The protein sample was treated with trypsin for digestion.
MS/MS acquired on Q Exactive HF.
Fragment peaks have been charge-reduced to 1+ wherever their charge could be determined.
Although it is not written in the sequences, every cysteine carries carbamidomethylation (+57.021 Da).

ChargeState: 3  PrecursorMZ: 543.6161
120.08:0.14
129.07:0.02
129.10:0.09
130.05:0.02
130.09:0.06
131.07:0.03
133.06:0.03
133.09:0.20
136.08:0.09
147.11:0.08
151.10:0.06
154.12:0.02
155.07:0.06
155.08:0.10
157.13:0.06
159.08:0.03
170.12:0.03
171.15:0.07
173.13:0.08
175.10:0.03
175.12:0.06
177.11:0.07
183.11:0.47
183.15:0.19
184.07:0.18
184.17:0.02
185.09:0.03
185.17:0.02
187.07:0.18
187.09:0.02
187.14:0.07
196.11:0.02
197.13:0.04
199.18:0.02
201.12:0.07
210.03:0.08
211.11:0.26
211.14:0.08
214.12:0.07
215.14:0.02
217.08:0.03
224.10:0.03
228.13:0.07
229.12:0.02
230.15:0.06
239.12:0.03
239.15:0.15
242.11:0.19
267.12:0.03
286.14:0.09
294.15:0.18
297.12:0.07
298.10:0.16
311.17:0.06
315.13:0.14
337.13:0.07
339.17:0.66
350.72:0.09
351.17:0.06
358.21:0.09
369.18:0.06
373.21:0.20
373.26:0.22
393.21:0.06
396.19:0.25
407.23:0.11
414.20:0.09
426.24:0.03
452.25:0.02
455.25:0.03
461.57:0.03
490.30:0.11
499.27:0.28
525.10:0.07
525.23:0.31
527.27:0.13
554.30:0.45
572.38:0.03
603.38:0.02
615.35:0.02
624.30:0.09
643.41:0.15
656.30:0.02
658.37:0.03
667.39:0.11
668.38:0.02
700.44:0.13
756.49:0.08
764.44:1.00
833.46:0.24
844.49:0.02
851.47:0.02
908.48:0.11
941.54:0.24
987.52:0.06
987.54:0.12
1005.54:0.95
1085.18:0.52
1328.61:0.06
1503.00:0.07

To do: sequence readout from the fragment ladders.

With m/z 543.6161 and charge 3+, the precursor has a neutral mass of 1627.826 Da.

y series from the C-terminal end, starting value H2O + H+ (19.018):
y1 147.11: +128.09 = K
y2 294.15: +147.04 = M(+15.99)
y3 407.23: +113.08 = L/I
y4 554.30: +147.07 = F
y6 764.44: +210.14 = possibly L/I + P (order not shown)
y7 851.47: +87.03 = S
y8 908.48: +57.01 = G
y9 1005.54: +97.06 = P
What is left from the last y ion to MH+: 623.29 = a gap that this step does not resolve

b ions: N-terminus first, starting mass one proton (1.007):
b? 211.11: +210.10 = a gap that this step does not resolve
b? 339.17: +128.06 = Q
b? 396.19: +57.02 = G
b? 525.23: +129.04 = E
b? 624.30: +99.07 = V

So far the sequence reads <210.10>QGEVPGS<210.14>FLM[Oxidation]K, with masses in place of the unread parts. Any L could be I.

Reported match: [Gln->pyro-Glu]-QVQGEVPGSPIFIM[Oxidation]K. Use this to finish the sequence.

[Gln->pyro-Glu]-QV accounts for the 210.10 gap (calc. 210.100).
PI accounts for the 210.14 gap (calc. 210.137).
The peptide's calculated mass is 1627.828 Da.

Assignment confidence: confident
Ions assigned:
| m/z | ion |
|---|---|
| 120.08 | immonium F |
| 129.10 | y1-H2O |
| 130.09 | y1-NH3 |
| 147.11 | y1 |
| 155.08 | int PG |
| 159.08 | int GE-CO |
| 183.11 | a2 |
| 183.15 | int PI-CO |
| 185.09 | int SP |
| 187.07 | int GE |
| 197.13 | int VP |
| 211.11 | b2 |
| 211.14 | int PI |
| 224.10 | int PGS-H2O |
| 228.13 | int VQ |
| 230.15 | y2-CH4SO |
| 242.11 | int PGS |
| 286.14 | int GEV |
| 294.15 | y2 |
| 311.17 | a3 |
| 315.13 | int QGE |
| 339.17 | b3 |
| 358.21 | int PIF |
| 396.19 | b4 |
| 407.23 | y3 |
| 414.20 | int VQGE |
| 426.24 | y7(2+) |
| 452.25 | int PGSPI |
| 490.30 | y4-CH4SO |
| 525.23 | b5 |
| 554.30 | y4 |
| 603.38 | y5-CH4SO |
| 624.30 | b6 |
| 700.44 | y6-CH4SO |
| 764.44 | y6 |
| 833.46 | y7-H2O |
| 844.49 | y8-CH4SO |
| 851.47 | y7 |
| 908.48 | y8 |
| 941.54 | y9-CH4SO |
| 987.54 | y9-H2O |
| 1005.54 | y9 |